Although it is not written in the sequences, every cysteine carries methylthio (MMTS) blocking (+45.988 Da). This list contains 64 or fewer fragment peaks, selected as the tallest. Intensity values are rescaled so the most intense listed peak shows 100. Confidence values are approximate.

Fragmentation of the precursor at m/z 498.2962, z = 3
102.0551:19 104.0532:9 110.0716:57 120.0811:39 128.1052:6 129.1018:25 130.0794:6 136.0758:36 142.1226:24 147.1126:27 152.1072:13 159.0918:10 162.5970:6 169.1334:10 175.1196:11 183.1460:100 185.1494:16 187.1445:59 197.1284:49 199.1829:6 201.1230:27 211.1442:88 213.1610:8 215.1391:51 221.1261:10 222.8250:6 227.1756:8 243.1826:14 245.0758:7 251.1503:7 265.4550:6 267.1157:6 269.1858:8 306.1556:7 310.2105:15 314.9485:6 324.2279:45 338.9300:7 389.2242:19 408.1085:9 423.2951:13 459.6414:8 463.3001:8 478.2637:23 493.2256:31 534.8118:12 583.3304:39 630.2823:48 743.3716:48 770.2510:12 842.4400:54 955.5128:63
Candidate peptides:
- LTLPILVLHGSSDK (prob. 0.99)
Elemental formula: C68H117N17O20
Cleavages seen: 9 of 13
Taxon: Gallus gallus
Measured neutral mass: 1491.867 Da
Fragment annotation:
102.0551 19 ?
104.0532 9 ?
110.0716 57 H immonium
120.0811 39 ?
128.1052 6 ?
129.1018 25 y1-18
130.0794 6 ?
136.0758 36 ?
142.1226 24 ?
147.1126 27 y1
152.1072 13 ?
159.0918 10 ?
162.5970 6 ?
169.1334 10 ?
175.1196 11 ?
183.1460 100 ?
185.1494 16 ?
187.1445 59 a2
197.1284 49 b2-18
199.1829 6 ?
201.1230 27 ?
211.1442 88 internal-LP
213.1610 8 internal-LV
215.1391 51 b2
221.1261 10 ?
222.8250 6 ?
227.1756 8 internal-IL
243.1826 14 ?
245.0758 7 ?
251.1503 7 internal-LH
265.4550 6 ?
267.1157 6 ?
269.1858 8 ?
306.1556 7 ?
310.2105 15 b3-18
314.9485 6 ?
324.2279 45 internal-LPI
338.9300 7 ?
389.2242 19 y11^3
408.1085 9 ?
423.2951 13 internal-PILV
459.6414 8 ?
463.3001 8 internal-LVLH
478.2637 23 y9^2
493.2256 31 y5
534.8118 12 y10^2
583.3304 39 y11^2
630.2823 48 y6
743.3716 48 y7
770.2510 12 ?
842.4400 54 y8
955.5128 63 y9

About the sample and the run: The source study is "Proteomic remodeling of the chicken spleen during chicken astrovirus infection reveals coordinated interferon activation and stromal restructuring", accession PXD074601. Sampled organism(s): Gallus gallus. Sample details: strain: specific-pathogen-free White Leghorn; material: spleen; time: 4 days post-infection. Cleaved with trypsin. Instrument | Q Exactive.